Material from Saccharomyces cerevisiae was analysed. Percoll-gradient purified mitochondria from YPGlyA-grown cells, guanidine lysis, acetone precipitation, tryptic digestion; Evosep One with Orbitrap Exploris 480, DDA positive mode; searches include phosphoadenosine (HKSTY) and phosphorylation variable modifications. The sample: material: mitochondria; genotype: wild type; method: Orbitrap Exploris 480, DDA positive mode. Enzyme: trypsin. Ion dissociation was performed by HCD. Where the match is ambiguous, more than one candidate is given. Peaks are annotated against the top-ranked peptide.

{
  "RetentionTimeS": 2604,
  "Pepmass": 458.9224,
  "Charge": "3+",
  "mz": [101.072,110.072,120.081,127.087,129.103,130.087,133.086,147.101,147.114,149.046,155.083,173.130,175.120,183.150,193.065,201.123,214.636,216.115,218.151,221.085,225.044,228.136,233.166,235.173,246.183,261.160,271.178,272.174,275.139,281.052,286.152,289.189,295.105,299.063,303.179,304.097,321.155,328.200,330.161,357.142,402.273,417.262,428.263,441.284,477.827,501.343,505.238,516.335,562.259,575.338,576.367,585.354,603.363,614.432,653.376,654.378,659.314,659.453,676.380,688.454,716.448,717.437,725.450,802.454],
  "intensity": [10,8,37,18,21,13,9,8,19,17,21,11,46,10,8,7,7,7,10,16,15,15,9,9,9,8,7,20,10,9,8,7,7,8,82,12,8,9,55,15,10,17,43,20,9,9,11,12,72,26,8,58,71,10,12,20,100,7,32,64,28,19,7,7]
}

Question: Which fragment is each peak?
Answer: 175.120 (y1) | 303.179 (y2) | 505.238 (y4) | 562.259 (y5) | 659.314 (y6) | 330.161 (y6(2+)) | 417.262 (b3) | 516.335 (b4) | 603.363 (b5) | 716.448 (b6) | 286.152 (y2-NH3) | 321.155 (y6-H2O(2+)) | 585.354 (b5-H2O) | 688.454 (a6) | 127.087 (int(PG-CO)) | 155.083 (int(PG)) | 173.130 (int(SL-CO)) | 201.123 (int(SL)) | 233.166 (int(FL-CO)) | 261.160 (int(FL)) | 357.142 (int(PGSD)) | 101.072 (imm Q) | 120.081 (imm F)

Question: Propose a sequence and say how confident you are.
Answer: RFLVSLPGSDQR
Confidence: secure, 99%

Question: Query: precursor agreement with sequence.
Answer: Expected m/z 458.9211; deviation +2.8 ppm.

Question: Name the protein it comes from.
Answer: Outer mitochondrial transmembrane helix translocase (MSP1, P28737), residues 252 to 263.

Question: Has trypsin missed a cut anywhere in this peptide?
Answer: 1 skipped, after R1.

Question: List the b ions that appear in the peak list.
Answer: b3, b4, b5 and b6.